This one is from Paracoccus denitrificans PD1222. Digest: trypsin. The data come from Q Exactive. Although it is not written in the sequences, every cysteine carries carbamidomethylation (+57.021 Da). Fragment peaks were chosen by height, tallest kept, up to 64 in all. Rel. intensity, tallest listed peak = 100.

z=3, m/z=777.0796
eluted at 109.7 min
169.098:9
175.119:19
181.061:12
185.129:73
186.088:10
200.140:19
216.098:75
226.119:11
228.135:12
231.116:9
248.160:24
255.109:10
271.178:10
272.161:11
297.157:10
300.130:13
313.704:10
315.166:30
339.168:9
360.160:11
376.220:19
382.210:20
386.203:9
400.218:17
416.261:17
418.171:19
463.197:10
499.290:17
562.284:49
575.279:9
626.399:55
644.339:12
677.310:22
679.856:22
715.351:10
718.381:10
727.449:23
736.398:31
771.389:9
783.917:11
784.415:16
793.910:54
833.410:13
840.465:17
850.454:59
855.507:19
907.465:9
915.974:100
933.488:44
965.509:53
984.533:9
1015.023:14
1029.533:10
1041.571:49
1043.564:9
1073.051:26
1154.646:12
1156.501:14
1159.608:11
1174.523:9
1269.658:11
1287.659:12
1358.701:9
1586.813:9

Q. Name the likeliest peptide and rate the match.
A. ALSQVMLDLAQQVVRDGEGATK, probability 99%

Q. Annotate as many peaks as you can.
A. 248.160: y2 +TK; 376.220: y4 +GA; 562.284: y6 +GE; 677.310: y7 +D; 833.410: y8 +R; 1159.608: y11 +QVV; 1287.659: y12 +Q; 644.339: y12^2; 1358.701: y13 +A; 679.856: y13^2; 736.398: y14^2 +L; 1586.813: y15 +D; 793.910: y15^2; 850.454: y16^2 +L; 915.974: y17^2 +M; 965.509: y18^2 +V; 1029.533: y19^2 +Q; 1073.051: y20^2 +S; 185.129: b2 +AL; 272.161: b3 +S; 400.218: b4 +Q; 499.290: b5 +V; 1269.658: y12-18; 907.465: y17-17^2; 382.210: b4-18; 200.140: int(QV-28); 216.098: int(SQ); 228.135: int(QV); 231.116: int(VM); 297.157: int(SQV-18); 315.166: int(SQV); 360.160: int(MLD)

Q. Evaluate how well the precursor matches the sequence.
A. With a calculated m/z of 777.0775, the error comes to +2.7 ppm.

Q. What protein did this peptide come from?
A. Arginine biosynthesis bifunctional protein ArgJ (argJ, A1B590), residues 320 to 341.

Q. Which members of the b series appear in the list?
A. b2, b3, b4 and b5.